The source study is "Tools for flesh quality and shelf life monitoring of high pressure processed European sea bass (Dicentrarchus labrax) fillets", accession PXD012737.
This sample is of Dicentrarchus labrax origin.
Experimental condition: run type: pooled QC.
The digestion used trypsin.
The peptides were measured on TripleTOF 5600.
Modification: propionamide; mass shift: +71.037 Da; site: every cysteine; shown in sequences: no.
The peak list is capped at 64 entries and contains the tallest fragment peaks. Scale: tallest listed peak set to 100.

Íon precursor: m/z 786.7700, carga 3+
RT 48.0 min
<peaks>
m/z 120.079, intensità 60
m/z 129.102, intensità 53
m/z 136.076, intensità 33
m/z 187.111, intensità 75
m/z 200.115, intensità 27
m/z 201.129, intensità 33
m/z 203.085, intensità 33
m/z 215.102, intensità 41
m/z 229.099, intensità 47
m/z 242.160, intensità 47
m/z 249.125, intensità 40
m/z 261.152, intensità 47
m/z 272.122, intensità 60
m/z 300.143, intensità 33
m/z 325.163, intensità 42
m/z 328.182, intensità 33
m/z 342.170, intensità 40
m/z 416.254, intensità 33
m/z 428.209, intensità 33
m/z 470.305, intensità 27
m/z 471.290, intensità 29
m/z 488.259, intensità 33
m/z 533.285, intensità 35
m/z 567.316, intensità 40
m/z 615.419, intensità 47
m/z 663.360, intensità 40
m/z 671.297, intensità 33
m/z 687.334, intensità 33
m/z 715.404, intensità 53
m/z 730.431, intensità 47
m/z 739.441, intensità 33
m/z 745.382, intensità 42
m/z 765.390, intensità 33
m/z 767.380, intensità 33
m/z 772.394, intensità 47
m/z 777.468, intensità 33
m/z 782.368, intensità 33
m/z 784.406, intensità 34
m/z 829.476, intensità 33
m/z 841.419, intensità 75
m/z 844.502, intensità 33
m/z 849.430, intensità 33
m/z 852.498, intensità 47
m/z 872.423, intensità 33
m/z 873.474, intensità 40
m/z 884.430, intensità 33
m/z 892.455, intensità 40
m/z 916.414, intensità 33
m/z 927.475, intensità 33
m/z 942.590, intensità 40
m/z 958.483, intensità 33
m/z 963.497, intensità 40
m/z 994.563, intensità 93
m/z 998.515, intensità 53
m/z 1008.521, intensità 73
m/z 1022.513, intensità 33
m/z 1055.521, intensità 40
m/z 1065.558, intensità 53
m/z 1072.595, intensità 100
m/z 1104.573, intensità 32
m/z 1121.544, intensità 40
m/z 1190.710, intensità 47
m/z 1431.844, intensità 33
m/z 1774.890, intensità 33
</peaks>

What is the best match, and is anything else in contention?
DVGVDNAGAKAGLTFLVDLIKNK, 99%

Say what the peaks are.
120.08,immonium F
129.10,y1-H2O
187.11,a2
215.10,b2
261.15,y2
272.12,b3
328.18,internal-LVD
615.42,y5
671.30,b7
715.40,y21+++
730.43,y6
765.39,b16++
844.50,y16++
942.59,y8
994.56,y19++
1055.52,b12
1072.60,y21++
1190.71,y10
1431.84,y13